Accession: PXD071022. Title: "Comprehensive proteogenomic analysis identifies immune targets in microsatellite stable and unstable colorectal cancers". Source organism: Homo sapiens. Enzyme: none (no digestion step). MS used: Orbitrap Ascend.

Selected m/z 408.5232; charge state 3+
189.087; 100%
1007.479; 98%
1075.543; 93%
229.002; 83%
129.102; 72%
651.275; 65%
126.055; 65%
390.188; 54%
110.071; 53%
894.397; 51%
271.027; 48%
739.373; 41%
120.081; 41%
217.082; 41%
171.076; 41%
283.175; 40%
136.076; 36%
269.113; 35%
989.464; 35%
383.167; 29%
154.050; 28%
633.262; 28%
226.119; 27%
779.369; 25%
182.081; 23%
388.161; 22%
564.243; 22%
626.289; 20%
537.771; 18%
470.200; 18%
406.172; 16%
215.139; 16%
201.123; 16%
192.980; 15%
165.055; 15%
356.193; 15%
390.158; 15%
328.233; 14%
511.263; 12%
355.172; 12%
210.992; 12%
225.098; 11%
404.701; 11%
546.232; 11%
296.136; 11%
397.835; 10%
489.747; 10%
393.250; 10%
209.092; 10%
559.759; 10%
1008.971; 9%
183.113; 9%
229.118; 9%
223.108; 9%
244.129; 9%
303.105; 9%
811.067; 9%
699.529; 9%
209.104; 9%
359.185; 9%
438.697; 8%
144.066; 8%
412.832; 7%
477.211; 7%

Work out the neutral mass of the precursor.
First m/z − 1.00728, then × 3: 1222.548 Da.

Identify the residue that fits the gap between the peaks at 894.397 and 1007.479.
Gap of 113.082 observed, consistent with residue mass 113.084 for leucine or isoleucine (L/I).

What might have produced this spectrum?
- SELDKSSAHSY: very high

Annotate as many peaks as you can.
imm H (110.071) | imm Y (136.076) | y1 (182.081) | a2 (189.087) | internal-LD-CO (201.123) | internal-AH (209.104) | b2 (217.082) | internal-HS (225.098) | internal-LD (229.118) | internal-DK (244.129) | y2 (269.113) | internal-SAH (296.136) | internal-SSAH (383.167) | y3-H2O (388.161) | y7^2 (390.188) | y3 (406.172) | y8-H2O^2 (438.697) | y4 (477.211) | y5-H2O (546.232) | y10-H2O^2 (559.759) | y5 (564.243) | y6-H2O (633.262) | y6 (651.275) | y7 (779.369) | y8 (894.397) | y9-H2O (989.464) | y9 (1007.479)

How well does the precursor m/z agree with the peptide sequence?
The m/z calculates to 408.5228, so the error is +1.0 ppm.